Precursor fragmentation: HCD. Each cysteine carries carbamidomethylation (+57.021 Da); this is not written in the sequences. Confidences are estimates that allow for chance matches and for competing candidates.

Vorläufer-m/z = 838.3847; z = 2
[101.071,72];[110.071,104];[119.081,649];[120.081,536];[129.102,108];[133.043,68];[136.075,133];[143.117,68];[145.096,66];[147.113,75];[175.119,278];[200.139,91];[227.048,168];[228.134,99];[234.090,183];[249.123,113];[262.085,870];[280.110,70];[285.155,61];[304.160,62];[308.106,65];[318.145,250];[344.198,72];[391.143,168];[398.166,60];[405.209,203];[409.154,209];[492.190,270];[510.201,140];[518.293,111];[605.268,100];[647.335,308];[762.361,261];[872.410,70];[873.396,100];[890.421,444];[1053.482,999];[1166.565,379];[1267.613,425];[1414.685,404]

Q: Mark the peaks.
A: 175.119 y1 +R; 304.160 y2 +E; 405.209 y3 +T; 518.293 y4 +I; 647.335 y5 +E; 762.361 y6 +D; 890.421 y7 +Q; 1053.482 y8 +Y; 1166.565 y9 +L; 1267.613 y10 +T; 1414.685 y11 +F; 262.085 b2 +TC; 409.154 b3 +F; 510.201 b4 +T; 872.410 y7-H2O; 873.396 y7-NH3; 391.143 b3-H2O; 492.190 b4-H2O; 234.090 a2; 249.123 int. FT; 280.110 int. CF-CO; 308.106 int. CF; 101.071 immonium Q; 120.081 immonium F; 133.043 immonium C(cam); 136.075 immonium Y

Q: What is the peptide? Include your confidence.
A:
1. TCFTLYQDEITER	99%

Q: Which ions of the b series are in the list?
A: b2, b3 and b4.

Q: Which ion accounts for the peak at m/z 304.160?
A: m/z 304.160 is labelled y2, which refers to the last 2 residues (ER), charge 1+.

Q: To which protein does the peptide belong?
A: Autophagy protein 5 (ATG5, Q9H1Y0), residues 18 to 30.